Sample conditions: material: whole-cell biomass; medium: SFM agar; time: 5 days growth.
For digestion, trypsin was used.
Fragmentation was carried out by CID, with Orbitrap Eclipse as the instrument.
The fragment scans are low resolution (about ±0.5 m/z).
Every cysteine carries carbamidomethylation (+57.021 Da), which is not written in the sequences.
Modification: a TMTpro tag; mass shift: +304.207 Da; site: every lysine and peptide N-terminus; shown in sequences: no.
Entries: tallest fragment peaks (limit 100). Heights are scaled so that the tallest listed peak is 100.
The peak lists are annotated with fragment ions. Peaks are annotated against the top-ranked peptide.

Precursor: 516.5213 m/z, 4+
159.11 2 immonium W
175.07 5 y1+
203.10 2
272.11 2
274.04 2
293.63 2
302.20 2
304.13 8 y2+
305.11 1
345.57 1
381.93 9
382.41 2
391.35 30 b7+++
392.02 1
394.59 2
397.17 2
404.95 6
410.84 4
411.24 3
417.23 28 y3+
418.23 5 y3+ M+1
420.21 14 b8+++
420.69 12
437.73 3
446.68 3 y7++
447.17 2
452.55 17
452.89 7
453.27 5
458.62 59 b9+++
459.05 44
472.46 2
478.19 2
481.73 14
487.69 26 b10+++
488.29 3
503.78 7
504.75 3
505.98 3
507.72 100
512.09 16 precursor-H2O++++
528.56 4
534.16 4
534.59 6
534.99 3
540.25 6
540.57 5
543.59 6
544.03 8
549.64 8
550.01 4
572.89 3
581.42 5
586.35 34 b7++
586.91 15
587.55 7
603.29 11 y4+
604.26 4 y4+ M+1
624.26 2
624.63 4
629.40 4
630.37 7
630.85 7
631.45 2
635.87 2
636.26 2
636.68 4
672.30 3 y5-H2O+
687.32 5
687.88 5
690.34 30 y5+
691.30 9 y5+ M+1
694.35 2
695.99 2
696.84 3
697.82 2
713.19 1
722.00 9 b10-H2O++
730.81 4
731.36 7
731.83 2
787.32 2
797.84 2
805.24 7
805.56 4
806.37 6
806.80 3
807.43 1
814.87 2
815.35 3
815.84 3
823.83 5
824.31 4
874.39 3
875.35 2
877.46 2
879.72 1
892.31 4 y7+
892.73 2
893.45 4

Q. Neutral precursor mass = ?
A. Neutral mass: 2062.056 Da; formula: (m/z − 1.00728) × 4.

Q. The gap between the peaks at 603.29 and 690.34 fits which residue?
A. Gap: 87.05 | Match: serine (S) | Residue mass: 87.03

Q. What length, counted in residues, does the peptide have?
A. 14 residues in total.

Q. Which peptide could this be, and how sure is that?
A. FTVRPEHSDSWIER (0.99)

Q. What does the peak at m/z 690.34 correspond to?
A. m/z 690.34 represents y5+, namely the last 5 residues (SWIER), charge 1+.